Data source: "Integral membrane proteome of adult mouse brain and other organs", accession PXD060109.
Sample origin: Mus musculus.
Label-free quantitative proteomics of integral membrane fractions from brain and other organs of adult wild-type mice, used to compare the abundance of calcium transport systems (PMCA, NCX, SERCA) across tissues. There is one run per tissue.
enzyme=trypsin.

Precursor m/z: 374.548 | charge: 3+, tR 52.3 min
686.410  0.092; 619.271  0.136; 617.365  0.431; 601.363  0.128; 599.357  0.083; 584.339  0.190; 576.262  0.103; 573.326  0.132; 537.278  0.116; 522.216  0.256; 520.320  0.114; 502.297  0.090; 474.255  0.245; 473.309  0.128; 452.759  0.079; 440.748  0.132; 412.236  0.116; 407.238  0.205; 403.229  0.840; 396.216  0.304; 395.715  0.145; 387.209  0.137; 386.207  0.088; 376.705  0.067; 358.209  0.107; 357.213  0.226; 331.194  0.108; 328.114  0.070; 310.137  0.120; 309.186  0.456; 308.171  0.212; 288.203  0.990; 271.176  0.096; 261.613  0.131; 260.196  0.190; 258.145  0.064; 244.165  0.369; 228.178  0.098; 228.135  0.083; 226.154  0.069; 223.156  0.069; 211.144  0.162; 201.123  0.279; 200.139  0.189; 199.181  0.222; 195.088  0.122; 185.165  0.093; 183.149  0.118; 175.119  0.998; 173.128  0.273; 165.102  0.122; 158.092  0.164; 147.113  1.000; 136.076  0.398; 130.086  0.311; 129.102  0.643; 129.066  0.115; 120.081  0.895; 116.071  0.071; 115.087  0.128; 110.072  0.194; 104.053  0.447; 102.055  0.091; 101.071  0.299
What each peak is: y1 147.11, y4 474.26, y5 573.33, y6 686.41, y7++ 412.24, y8++ 440.75, b2 129.07, y1-H2O 129.10, y1-NH3 130.09, y2-H2O 258.15, y7-H2O++ 403.23, a2 101.07, int IGH 308.17, int GHIV 407.24, immonium E 102.06, immonium H 110.07
Call: GAIGHIVPTEK
Assignment confidence: 99%
Competing matches: none in contention
Mods: none; Cleavages seen: 7 of 10; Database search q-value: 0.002; From protein: WD repeat- and FYVE domain-containing protein 4 (Wdfy4, E9Q2M9); Protein's organism: Mus musculus; Observed mass: 1120.622 Da; Stretches of unproven order: G1-A2, P8-E10